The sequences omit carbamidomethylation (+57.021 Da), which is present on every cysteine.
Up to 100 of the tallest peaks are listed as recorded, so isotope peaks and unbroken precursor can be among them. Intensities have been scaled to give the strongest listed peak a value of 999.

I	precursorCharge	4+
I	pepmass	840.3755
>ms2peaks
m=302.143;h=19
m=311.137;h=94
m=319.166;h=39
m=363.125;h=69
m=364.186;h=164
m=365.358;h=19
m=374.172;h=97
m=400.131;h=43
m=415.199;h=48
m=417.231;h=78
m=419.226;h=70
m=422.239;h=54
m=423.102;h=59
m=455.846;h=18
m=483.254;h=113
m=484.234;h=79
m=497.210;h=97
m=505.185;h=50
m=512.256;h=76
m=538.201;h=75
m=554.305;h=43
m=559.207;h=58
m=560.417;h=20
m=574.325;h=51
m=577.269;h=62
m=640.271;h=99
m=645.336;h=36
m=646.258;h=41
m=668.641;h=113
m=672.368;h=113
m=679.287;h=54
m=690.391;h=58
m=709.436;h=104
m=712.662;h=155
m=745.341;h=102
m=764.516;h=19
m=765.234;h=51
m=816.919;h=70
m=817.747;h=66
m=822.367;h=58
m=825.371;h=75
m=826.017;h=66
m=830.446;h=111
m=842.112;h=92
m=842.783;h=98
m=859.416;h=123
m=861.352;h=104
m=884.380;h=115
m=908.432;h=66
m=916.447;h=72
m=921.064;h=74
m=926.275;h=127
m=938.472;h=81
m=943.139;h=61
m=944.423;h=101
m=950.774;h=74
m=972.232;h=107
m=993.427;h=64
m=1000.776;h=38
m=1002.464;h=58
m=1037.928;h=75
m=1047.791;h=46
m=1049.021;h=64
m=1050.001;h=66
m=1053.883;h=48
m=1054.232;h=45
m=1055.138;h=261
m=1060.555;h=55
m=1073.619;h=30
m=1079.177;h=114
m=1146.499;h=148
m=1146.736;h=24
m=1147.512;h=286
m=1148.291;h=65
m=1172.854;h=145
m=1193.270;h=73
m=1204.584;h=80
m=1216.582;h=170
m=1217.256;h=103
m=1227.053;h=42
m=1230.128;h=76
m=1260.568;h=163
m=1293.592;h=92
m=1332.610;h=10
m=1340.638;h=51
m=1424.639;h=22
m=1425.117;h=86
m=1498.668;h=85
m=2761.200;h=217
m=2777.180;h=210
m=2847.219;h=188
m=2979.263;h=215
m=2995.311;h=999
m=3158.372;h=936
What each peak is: 825.37 = y6; 938.47 = y7 +L; 1332.61 = y10 +SCF; 916.45 = y14++; 1146.50 = y18++; 2777.18 = y22; 1424.64 = y23++ +A; 2995.31 = y24 +F; 3158.37 = y25 +Y; 364.19 = b3 +TVY; 417.23 = y3-H2O; 993.43 = y16-NH3++; 822.37 = b7-H2O
Leading candidate: TVYFAEEVQCEGNSFHKSCFLCMVCKK
Confidence in the match: high, 90%
Elemental formula: C145H220N38O44S5
Theoretical neutral mass: 3357.4749 Da
Intensity explained: 30%
Cleavages seen: 9 of 26
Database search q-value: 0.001
From protein: Cysteine and glycine-rich protein 1 (CSRP1, P21291)
Residues: 16-42
Taxon: Homo sapiens
Order not fixed by the main ion series: T1-V2, E6-Q9, C10-N13, S14-K17, S18-F20, C22-K27

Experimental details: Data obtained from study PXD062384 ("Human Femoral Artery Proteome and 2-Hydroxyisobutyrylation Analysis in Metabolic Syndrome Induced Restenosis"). Sample species: Homo sapiens. Protein digestion was performed with trypsin. Instrument for these spectra: timsTOF Pro. The software merged each recognised isotope cluster into one peak at charge 1.